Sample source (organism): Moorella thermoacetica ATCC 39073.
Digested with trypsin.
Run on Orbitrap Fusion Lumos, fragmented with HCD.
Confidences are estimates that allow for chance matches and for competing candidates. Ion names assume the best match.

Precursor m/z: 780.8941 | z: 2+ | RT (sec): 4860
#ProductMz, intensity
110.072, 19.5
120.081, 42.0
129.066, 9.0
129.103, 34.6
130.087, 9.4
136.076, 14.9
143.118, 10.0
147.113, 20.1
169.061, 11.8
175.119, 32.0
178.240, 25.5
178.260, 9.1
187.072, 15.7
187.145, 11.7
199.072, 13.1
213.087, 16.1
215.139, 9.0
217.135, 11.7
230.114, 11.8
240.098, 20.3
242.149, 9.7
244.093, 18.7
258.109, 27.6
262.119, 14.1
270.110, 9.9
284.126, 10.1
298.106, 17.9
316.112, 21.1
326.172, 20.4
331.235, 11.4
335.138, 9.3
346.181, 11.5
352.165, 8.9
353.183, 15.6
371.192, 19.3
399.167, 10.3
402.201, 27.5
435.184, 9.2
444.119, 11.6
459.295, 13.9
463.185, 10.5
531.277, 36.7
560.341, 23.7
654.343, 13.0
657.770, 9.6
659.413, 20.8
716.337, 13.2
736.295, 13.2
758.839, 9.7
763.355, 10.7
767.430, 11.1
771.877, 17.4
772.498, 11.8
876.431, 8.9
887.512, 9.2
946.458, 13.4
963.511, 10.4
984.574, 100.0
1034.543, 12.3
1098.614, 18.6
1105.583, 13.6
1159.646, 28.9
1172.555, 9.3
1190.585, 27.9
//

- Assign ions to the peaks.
  y1 +K: 147.113
y3 +LA: 331.235
y5 +GA: 459.295
y6 +T: 560.341
y7 +V: 659.413
y8 +I: 772.498
y9 +D: 887.512
y10 +P: 984.574
y11 +N: 1098.614
b2 +EG: 187.072
b3 +E: 316.112
b4 +F: 463.185
y1-H2O: 129.103
y1-NH3: 130.087
b2-H2O: 169.061
b3-H2O: 298.106
internal TGA: 230.114
internal GAL: 242.149
internal PDI: 326.172
F immonium: 120.081

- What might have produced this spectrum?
  1) EGEFNPDIVTGALAK	fairly confident